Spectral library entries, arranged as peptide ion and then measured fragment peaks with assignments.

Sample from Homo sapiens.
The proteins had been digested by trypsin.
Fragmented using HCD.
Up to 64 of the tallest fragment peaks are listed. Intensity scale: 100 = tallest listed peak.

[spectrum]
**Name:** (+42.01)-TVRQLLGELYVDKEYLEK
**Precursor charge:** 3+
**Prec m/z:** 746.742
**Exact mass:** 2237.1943
Peak m/z | Abund % | label
:-: | :-: | :-:
120.081 | 13 | 
129.103 | 44 | y1-H2O
130.087 | 23 | y1-NH3
136.076 | 83 | imm. Y
147.113 | 34 | y1
175.119 | 9 | 
187.072 | 15 | internal GE
197.129 | 12 | 
214.156 | 14 | internal QL-CO
215.139 | 9 | a2
226.119 | 7 | 
235.144 | 8 | 
240.135 | 10 | 
242.150 | 10 | internal QL
249.160 | 11 | internal LY-CO
258.145 | 22 | y2-H2O
276.156 | 17 | y2
277.155 | 11 | internal LY
288.203 | 8 | 
300.156 | 13 | internal LGE
389.241 | 10 | y3
405.223 | 14 | y6++
456.271 | 7 | 
462.737 | 9 | y7++
470.267 | 22 | b8++
512.274 | 16 | y8++
526.811 | 12 | b9++
527.305 | 10 | 
552.305 | 19 | y4
593.803 | 23 | y9++
640.378 | 22 | b5
641.369 | 8 | 
649.318 | 11 | 
650.345 | 19 | y10++
663.340 | 10 | y5-H2O
681.345 | 18 | y5
703.723 | 12 | 
740.735 | 24 | precursor-H2O+++
741.070 | 46 | precursor-NH3+++
748.384 | 19 | 
753.465 | 22 | b6
778.359 | 8 | 
792.913 | 9 | 
793.419 | 10 | 
809.447 | 17 | y6
810.478 | 30 | b7
837.460 | 18 | 
843.956 | 10 | b14++
844.460 | 12 | b14++ isotope
849.463 | 8 | 
877.430 | 7 | 
911.524 | 11 | 
924.466 | 53 | y7
939.528 | 100 | b8
942.496 | 15 | 
999.033 | 14 | 
1023.538 | 56 | y8
1040.490 | 7 | 
1052.611 | 59 | b9
1186.598 | 35 | y9
1215.672 | 24 | b10
1299.681 | 7 | y10
1314.749 | 11 | b11
1429.774 | 14 | b12
Posterior probability: 99%

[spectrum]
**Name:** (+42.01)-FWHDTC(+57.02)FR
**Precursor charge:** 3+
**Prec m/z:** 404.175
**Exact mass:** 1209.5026
Peak m/z | Abund % | label
:-: | :-: | :-:
110.071 | 13 | imm. H
116.017 | 3 | 
120.081 | 15 | imm. F
130.065 | 6 | 
133.043 | 6 | imm. C(cam)
133.065 | 3 | 
134.097 | 24 | 
144.081 | 18 | 
158.093 | 7 | y1-NH3
159.092 | 18 | imm. W
162.092 | 100 | a1
166.062 | 4 | 
170.060 | 9 | 
175.119 | 19 | y1
217.098 | 4 | 
224.119 | 10 | 
243.119 | 6 | 
253.094 | 12 | internal HD
257.116 | 8 | b3++
278.638 | 4 | 
279.124 | 4 | y6+++
280.112 | 5 | 
296.151 | 5 | internal WH-CO
305.161 | 7 | y2-NH3
307.120 | 9 | 
314.630 | 7 | b4++
322.188 | 20 | y2
324.146 | 19 | internal WH
358.156 | 4 | b2-H2O
409.175 | 7 | y6-H2O++
418.180 | 27 | y6++
439.173 | 5 | internal WHD
465.192 | 7 | y3-NH3
482.219 | 25 | y3
493.700 | 5 | 
502.707 | 27 | y7-NH3++
513.227 | 3 | b3
539.242 | 4 | 
583.267 | 29 | y4
680.283 | 8 | y5-H2O
698.294 | 41 | y5
835.353 | 10 | y6
Posterior probability: 99%

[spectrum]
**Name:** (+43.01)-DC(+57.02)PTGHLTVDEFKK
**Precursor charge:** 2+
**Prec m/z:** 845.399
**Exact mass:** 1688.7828
Peak m/z | Abund % | label
:-: | :-: | :-:
110.071 | 15 | imm. H
116.017 | 3 | 
120.081 | 18 | imm. F
129.102 | 100 | y1-H2O
130.086 | 11 | y1-NH3
133.043 | 24 | imm. C(cam)
133.061 | 9 | 
147.113 | 15 | y1
159.040 | 5 | b1
167.093 | 3 | 
171.113 | 5 | 
175.119 | 4 | 
176.067 | 5 | 
195.088 | 4 | 
199.108 | 3 | 
238.119 | 4 | internal PTG-H2O
245.077 | 5 | 
251.150 | 4 | 
256.129 | 3 | internal PTG
257.197 | 4 | y2-H2O
275.208 | 19 | y2
276.065 | 8 | 
276.171 | 14 | 
296.136 | 3 | internal TGH
308.172 | 3 | internal GHL
319.071 | 14 | b2
359.138 | 3 | internal C(+57.02)PT
365.193 | 7 | 
392.145 | 3 | internal DEF
393.188 | 7 | internal PTGH
409.219 | 3 | internal TGHL
422.276 | 10 | y3
444.293 | 4 | 
506.272 | 5 | internal PTGHL
525.224 | 3 | 
533.309 | 3 | y4-H2O
551.319 | 8 | y4
553.219 | 3 | 
566.293 | 3 | 
623.316 | 3 | 
640.251 | 4 | 
666.230 | 2 | 
666.345 | 7 | y5
668.246 | 5 | 
683.258 | 6 | a6
694.226 | 4 | 
706.390 | 3 | 
711.252 | 10 | b6
752.359 | 3 | 
765.415 | 4 | y6
781.330 | 3 | 
802.443 | 8 | 
821.417 | 6 | 
824.338 | 5 | b7
828.422 | 5 | 
866.465 | 12 | y7
925.385 | 3 | b8
950.458 | 5 | 
979.546 | 10 | y8
981.446 | 3 | 
1096.473 | 3 | 
1116.607 | 4 | y9
1139.481 | 3 | b10
1173.626 | 5 | y10
Posterior probability: 99%

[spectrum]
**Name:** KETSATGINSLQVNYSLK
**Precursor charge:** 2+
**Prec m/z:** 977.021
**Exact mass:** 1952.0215
Peak m/z | Abund % | label
:-: | :-: | :-:
129.102 | 57 | y1-H2O
130.086 | 6 | y1-NH3
147.113 | 28 | y1
240.133 | 22 | b2-H2O
242.189 | 5 | y2-H2O
250.987 | 11 | 
254.147 | 5 | 
254.295 | 4 | 
258.145 | 22 | b2
260.197 | 13 | y2
278.115 | 6 | internal NY
294.952 | 54 | 
297.156 | 5 | 
313.027 | 5 | 
316.177 | 5 | 
323.172 | 6 | 
329.183 | 8 | internal SLQ
342.175 | 6 | internal QVN
347.230 | 55 | y3
359.192 | 24 | b3
384.955 | 6 | 
439.319 | 7 | 
446.238 | 6 | 
499.250 | 26 | b5-H2O
510.292 | 37 | y4
517.265 | 33 | b5
600.298 | 12 | b6-H2O
618.307 | 34 | b6
624.334 | 69 | y5
657.330 | 10 | b7-H2O
675.329 | 24 | b7
683.238 | 7 | 
723.395 | 51 | y6
760.423 | 9 | a8
770.414 | 8 | b8-H2O
788.417 | 50 | b8
835.398 | 12 | 
851.461 | 41 | y7
959.502 | 24 | 
964.551 | 19 | y8
968.014 | 47 | precursor-H2O++
968.511 | 100 | precursor-NH3++
1051.583 | 30 | y9
1102.579 | 21 | b11
1165.618 | 82 | y10
1167.248 | 8 | 
1167.637 | 13 | 
1230.631 | 9 | b12
1231.631 | 10 | b12 isotope
1278.720 | 19 | y11
1279.706 | 9 | 
1329.712 | 25 | b13
1330.697 | 23 | 
1335.745 | 58 | y12
1436.789 | 47 | y13
1437.780 | 57 | 
1443.751 | 13 | b14
1508.806 | 11 | 
1594.847 | 28 | y15
1695.895 | 12 | y16
1696.892 | 13 | y16 isotope
1728.588 | 9 | 
1824.914 | 8 | y17
1825.944 | 12 | 
Posterior probability: 99%

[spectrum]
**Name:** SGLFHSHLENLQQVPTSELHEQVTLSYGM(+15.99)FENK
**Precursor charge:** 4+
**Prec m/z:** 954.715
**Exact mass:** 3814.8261
Peak m/z | Abund % | label
:-: | :-: | :-:
200.139 | 5 | internal NL-CO
228.134 | 5 | internal NL
257.124 | 7 | internal QQ
261.156 | 9 | y2
356.191 | 4 | internal NLQ
376.150 | 10 | 
415.181 | 6 | internal PTSE
504.748 | 9 | b9++
537.264 | 6 | y4
552.767 | 5 | b10-H2O++
553.257 | 4 | b10-NH3++
561.770 | 36 | b10++
604.314 | 12 | 
609.310 | 4 | b11-H2O++
609.806 | 4 | b11-H2O++ isotope
618.312 | 34 | b11++
626.823 | 10 | 
665.323 | 7 | internal PTSELH
668.345 | 5 | 
673.827 | 9 | b12-NH3++
682.340 | 55 | b12++
690.852 | 15 | 
723.857 | 4 | 
732.374 | 5 | 
737.361 | 6 | b13-H2O++
737.855 | 21 | b13-NH3++
738.366 | 13 | a7
741.317 | 11 | y6
746.368 | 86 | b13++
748.349 | 4 | b7-H2O
766.366 | 9 | b7
778.391 | 4 | 
781.902 | 7 | 
786.894 | 5 | b14-H2O++
787.389 | 9 | b14-NH3++
794.368 | 8 | 
795.905 | 37 | b14++
800.394 | 4 | 
879.446 | 8 | b8
904.391 | 9 | y7
922.423 | 11 | 
927.410 | 4 | 
991.420 | 18 | y8
1008.487 | 13 | b9
1014.474 | 6 | y17++
1021.490 | 11 | 
1081.519 | 24 | y19-CH4SO++
1104.515 | 20 | 
1113.522 | 100 | y19++
1122.530 | 15 | b10
1131.557 | 4 | 
1163.056 | 16 | y20++
1187.567 | 5 | 
1205.553 | 10 | y10
1218.594 | 12 | b11-NH3
1219.068 | 13 | 
1227.088 | 5 | y21++
1227.594 | 9 | y21++ isotope
1235.616 | 25 | b11
1282.596 | 5 | y22-NH3++
1304.625 | 5 | y11
1363.674 | 10 | b12
1561.719 | 6 | y13
1590.795 | 6 | b14
Posterior probability: 99%